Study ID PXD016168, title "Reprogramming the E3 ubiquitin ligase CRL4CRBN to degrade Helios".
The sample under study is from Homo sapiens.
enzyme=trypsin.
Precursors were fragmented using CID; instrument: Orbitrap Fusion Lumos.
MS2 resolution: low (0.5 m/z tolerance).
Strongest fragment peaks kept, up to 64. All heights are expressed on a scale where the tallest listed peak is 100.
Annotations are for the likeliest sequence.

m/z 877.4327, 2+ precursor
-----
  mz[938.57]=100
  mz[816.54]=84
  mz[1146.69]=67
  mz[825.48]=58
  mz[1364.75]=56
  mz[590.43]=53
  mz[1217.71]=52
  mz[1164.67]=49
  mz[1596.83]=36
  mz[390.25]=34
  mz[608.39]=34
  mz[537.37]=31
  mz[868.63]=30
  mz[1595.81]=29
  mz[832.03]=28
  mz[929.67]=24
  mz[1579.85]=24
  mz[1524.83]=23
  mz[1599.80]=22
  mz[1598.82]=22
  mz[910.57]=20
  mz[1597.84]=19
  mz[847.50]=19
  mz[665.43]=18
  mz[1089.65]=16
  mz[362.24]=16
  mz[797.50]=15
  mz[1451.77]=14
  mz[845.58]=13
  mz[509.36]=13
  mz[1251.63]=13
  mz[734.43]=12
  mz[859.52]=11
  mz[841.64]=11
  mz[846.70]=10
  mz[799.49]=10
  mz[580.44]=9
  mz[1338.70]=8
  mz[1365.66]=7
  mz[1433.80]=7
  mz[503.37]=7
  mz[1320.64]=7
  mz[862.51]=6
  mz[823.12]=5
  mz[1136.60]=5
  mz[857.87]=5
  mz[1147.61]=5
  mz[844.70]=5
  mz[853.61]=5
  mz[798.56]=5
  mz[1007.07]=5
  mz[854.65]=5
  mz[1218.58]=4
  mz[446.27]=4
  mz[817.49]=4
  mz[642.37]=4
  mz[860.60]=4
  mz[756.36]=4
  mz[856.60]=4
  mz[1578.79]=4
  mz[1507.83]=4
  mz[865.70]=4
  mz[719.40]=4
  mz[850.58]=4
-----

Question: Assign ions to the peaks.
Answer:
- 503.37: y4
- 590.43: y5
- 719.40: y6
- 816.54: y7
- 929.67: y8
- 1089.65: y9
- 1146.69: y10
- 1217.71: y11
- 1364.75: y12
- 390.25: b1
- 537.37: b2
- 608.39: b3
- 665.43: b4
- 825.48: b5
- 938.57: b6
- 1164.67: b8
- 1251.63: b9
- 1338.70: b10
- 1451.77: b11
- 1579.85: b12
- 799.49: y7-NH3
- 1320.64: b10-H2O
- 1433.80: b11-H2O
- 362.24: a1
- 509.36: a2
- 580.44: a3
- 797.50: a5
- 910.57: a6
- 1136.60: a8
- 868.63: p-H2O 2+
- 817.49: y7 iso1
- 1147.61: y10 iso1
- 1218.58: y11 iso1
- 1365.66: y12 iso1

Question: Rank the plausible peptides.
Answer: (tmt)-C(cam)FAGC(cam)LPESSLQR
Certainty: 99%

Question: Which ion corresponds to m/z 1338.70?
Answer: The signal at m/z 1338.70 is annotated b10: the first 10 residues (CFAGCLPESS), charge 1+.